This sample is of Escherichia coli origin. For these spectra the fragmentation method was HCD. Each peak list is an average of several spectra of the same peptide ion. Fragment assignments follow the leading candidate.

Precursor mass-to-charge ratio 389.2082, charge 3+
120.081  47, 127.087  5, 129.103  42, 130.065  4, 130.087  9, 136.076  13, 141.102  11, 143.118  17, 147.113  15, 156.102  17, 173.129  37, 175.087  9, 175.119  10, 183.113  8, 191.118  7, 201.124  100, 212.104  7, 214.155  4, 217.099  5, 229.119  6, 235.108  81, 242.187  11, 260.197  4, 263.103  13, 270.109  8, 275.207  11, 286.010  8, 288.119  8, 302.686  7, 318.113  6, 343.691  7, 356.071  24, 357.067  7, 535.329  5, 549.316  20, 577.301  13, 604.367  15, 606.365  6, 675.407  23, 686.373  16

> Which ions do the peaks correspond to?
147.113 is y1, 275.207 is y2, 604.367 is y5, 302.686 is y5++, 675.407 is y6, 229.119 is b2, 129.103 is y1-H2O, 130.087 is y1-NH3, 201.124 is a2, 270.109 is internal ASE-H2O, 288.119 is internal ASE, 120.081 is F immonium

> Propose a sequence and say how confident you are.
DIDFASELKK
Confidence: almost certain, 99%
Other contenders: none in contention

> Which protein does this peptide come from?
Flagellar basal body rod protein FlgB (flgB, P0ABW9), residues 42 to 51.

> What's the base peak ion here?
The m/z 201.124 peak is a2, meaning the first 2 residues (DI), charge 1+, minus CO.